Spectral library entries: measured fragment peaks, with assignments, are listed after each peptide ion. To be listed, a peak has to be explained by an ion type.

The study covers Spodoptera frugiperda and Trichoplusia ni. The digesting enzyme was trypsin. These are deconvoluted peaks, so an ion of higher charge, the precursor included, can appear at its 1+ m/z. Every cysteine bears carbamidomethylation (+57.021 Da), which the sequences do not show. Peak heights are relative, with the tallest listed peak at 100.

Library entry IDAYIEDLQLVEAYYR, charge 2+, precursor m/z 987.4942
136.076 58.4 (Imm-Y)
175.119 34.5 (y_1)
207.113 14.9 (AY-CO internal)
229.118 73.8 (b_2)
235.107 18.1 (AY internal)
300.155 100.0 (b_3)
350.134 34.7 (DAY internal)
358.162 16.3 (IED internal)
435.223 35.6 (a_4)
463.219 30.6 (b_4)
572.283 43.0 (y_4)
701.326 44.3 (y_5)
800.395 33.9 (y_6)
913.477 40.3 (y_7)
1041.535 46.3 (y_8)
1154.622 48.1 (y_9)
1269.647 51.9 (y_10)
1380.673 16.0 (y_11-H2O)
1398.690 97.0 (y_11)
1511.770 50.0 (y_12)
Conf.: near certain, 99%

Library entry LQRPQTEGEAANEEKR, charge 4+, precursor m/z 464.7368
159.077 24.6 (EG-CO internal)
175.119 76.0 (y_1)
187.072 45.4 (EG internal)
226.119 26.0 (PQ internal)
254.162 15.2 (RP internal)
258.109 16.5 (GEA internal)
285.168 14.9 (QR internal)
303.214 52.6 (y_2)
398.250 14.9 (b_3)
432.259 29.7 (y_3)
543.288 18.8 (y_4-H2O)
561.300 41.1 (y_4)
623.363 21.7 (b_5)
658.316 42.7 (y_5-NH3)
675.343 100.0 (y_5)
729.357 19.9 (y_6-NH3)
746.381 93.8 (y_6)
800.390 14.1 (y_7-NH3)
817.416 98.4 (y_7)
1003.481 51.0 (y_9)
Conf.: near certain, 99%

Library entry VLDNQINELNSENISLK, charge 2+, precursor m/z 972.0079
129.102 22.1 (y_1-H2O)
130.086 17.1 (y_1-NH3)
147.113 42.9 (y_1)
185.165 70.6 (a_2)
213.160 40.3 (b_2)
226.082 13.5 (NE-H2O internal)
230.077 23.9 (DN internal)
243.109 37.5 (NQ internal)
244.093 16.7 (NE internal)
260.197 19.4 (y_2)
328.187 25.3 (b_3)
343.161 17.4 (LDN internal)
347.229 85.3 (y_3)
356.193 14.7 (NQI internal)
357.175 16.3 (INE internal)
358.136 48.3 (DNQ internal)
442.229 29.4 (b_4)
460.314 21.4 (y_4)
471.219 41.1 (LDNQ internal)
553.261 37.3 (b_5-NH3)
570.288 38.8 (b_5)
574.357 38.5 (y_5)
666.347 13.1 (b_6-NH3)
703.401 16.0 (y_6)
790.431 36.0 (y_7)
904.473 58.9 (y_8)
1017.557 46.7 (y_9)
1146.603 28.8 (y_10)
1243.621 21.0 (y_11-NH3)
1260.645 100.0 (y_11)
1373.727 41.4 (y_12)
Conf.: near certain, 99%

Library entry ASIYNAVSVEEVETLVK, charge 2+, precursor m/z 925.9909
129.103 25.5 (y_1-H2O)
130.087 19.4 (y_1-NH3)
136.076 92.9 (Imm-Y)
147.113 37.1 (y_1)
186.088 15.5 (NA internal)
229.118 15.6 (VE internal)
244.166 17.0 (a_3)
246.182 19.1 (y_2)
249.160 21.9 (IY-CO internal)
254.150 100.0 (b_3-H2O)
272.160 24.0 (b_3)
277.154 18.7 (IY internal)
278.114 47.9 (YN internal)
285.156 15.2 (NAV internal)
349.151 51.3 (YNA internal)
445.194 16.0 (SVEE internal)
460.314 37.7 (y_4)
531.258 17.4 (b_5-H2O)
532.241 22.3 (b_5-NH3)
589.357 24.8 (y_5)
620.305 24.3 (b_6)
688.423 15.9 (y_6)
946.513 34.9 (y_8)
1045.574 18.2 (y_9)
1132.610 97.8 (y_10)
1231.680 49.7 (y_11)
1302.717 24.1 (y_12)
Conf.: near certain, 99%